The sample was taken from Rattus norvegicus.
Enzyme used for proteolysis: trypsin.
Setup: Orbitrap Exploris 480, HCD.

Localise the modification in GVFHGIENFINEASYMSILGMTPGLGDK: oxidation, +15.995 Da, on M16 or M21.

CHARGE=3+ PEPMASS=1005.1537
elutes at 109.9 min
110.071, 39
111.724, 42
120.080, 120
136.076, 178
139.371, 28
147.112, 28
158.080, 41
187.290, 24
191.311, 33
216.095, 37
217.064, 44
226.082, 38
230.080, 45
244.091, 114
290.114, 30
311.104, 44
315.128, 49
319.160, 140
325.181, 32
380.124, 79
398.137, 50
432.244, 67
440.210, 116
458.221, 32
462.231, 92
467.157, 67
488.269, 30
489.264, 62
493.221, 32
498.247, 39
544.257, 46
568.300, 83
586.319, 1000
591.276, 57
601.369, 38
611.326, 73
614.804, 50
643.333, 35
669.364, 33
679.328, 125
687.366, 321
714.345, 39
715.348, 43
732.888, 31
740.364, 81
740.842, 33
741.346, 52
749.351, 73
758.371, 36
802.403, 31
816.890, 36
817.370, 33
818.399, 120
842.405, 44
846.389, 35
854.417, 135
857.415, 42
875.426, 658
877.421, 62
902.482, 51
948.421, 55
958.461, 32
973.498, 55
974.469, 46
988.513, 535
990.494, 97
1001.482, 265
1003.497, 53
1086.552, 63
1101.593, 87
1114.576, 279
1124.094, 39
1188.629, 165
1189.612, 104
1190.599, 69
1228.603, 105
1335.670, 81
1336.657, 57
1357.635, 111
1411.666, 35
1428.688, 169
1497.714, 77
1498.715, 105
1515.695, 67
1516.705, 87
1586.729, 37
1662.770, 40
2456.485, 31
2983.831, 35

Supporting ion data: y9 at 875.426, y10 at 988.513 and y12 at 1188.629. Fit: M16, not M21. Site = M16; peptide = GVFHGIENFINEASYM(+15.99)SILGMTPGLGDK.

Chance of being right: 99%
Ion assignments: imm. H at 110.071; imm. F at 120.080; imm. Y at 136.076; y1 at 147.112; internal-EN-CO at 216.095; internal-EN-H2O at 226.082; internal-EN at 244.091; internal-GMT at 290.114; internal-YM(+15.99) at 311.104; internal-NEA at 315.128; y3 at 319.160; internal-SYM(+15.99)-H2O at 380.124; internal-SYM(+15.99) at 398.137; y4 at 432.244; internal-PGLGD at 440.210; y5 at 489.264; b5 at 498.247; y6-H2O at 568.300; y6 at 586.319; b6 at 611.326; b11²⁺ at 614.804; y7-H2O at 669.364; b12²⁺ at 679.328; y7 at 687.366; b7 at 740.364; y14-NH3²⁺ at 741.346; b14-H2O²⁺ at 749.351; b14²⁺ at 758.371; y8 at 818.399; b8 at 854.417; y9-H2O at 857.415; y9 at 875.426; b17-NH3²⁺ at 948.421; y10 at 988.513; b9 at 1001.482; y11 at 1101.593; b10 at 1114.576; y12 at 1188.629; b11 at 1228.603; y13 at 1335.670; b12 at 1357.635; b13-NH3 at 1411.666; b13 at 1428.688; b14-H2O at 1497.714; y14 at 1498.715; b14 at 1515.695; b14 iso1 at 1516.705